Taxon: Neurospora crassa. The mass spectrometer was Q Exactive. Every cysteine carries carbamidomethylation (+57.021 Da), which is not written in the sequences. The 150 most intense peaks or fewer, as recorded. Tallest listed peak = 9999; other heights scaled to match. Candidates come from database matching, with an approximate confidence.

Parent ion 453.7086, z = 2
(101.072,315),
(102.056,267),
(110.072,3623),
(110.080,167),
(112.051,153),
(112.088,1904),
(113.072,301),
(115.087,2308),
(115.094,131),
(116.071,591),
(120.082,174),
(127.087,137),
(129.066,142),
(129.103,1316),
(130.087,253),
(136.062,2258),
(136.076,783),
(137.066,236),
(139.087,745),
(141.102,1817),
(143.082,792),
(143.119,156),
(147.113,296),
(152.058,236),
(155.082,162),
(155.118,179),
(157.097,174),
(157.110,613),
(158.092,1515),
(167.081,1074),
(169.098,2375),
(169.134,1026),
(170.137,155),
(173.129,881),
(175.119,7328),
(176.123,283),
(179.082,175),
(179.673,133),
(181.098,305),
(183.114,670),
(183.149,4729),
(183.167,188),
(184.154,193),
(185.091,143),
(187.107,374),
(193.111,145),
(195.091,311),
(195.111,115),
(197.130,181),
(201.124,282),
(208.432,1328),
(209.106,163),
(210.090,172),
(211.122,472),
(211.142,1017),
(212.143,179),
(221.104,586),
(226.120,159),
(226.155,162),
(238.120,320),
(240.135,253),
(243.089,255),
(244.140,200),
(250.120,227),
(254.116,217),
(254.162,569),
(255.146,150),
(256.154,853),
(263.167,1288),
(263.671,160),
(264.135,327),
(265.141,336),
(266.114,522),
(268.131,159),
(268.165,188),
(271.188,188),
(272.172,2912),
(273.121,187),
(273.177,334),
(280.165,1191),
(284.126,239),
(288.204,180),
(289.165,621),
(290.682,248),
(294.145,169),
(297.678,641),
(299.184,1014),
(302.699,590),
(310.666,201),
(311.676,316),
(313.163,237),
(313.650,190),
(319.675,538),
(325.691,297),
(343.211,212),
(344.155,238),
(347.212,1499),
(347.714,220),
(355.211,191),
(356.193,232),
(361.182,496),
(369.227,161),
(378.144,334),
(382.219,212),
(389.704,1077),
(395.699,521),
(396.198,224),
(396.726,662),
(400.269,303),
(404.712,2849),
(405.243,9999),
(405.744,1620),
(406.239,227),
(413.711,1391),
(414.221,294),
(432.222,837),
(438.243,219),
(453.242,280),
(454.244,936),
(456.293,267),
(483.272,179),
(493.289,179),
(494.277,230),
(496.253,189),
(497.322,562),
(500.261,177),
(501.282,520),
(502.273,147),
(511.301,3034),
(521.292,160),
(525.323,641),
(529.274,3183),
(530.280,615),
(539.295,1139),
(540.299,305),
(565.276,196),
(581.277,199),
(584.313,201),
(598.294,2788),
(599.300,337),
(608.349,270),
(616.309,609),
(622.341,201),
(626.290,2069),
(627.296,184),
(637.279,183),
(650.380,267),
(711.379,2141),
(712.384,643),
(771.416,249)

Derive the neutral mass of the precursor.
905.403 Da, i.e. (m/z − 1.00728) × 2.

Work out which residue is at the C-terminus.
Arginine (R).

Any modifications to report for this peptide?
Yes, it is modified: phosphorylation on S3.

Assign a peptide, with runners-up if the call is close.
* PIS(ph)PAADR, very high

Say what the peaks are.
175.119 = y1, 361.182 = y3, 432.222 = y4, 529.274 = y5, 265.141 = y5^2, 211.142 = b2, 378.144 = b3, 157.110 = y1-18, 158.092 = y1-17, 273.121 = y2-17, 344.155 = y3-17, 598.294 = y6-98, 711.379 = y7-98, 356.193 = y7-98^2, 280.165 = b3-98, 183.149 = a2, 240.135 = int. PAA, 112.088 = immonium R-17, 176.123 = y1 iso1, 184.154 = a2 iso1, 212.143 = b2 iso1, 530.280 = y5 iso1, 599.300 = y6-98 iso1, 712.384 = y7-98 iso1

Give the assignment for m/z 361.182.
Ion: y3. m/z: 361.182. Corresponds to the last 3 residues (ADR), charge 1+.

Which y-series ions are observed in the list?
y1, y3, y4 and y5.

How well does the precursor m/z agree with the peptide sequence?
From the calculated m/z, 453.7077, an error of +2.0 ppm follows.

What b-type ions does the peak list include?
b2 and b3.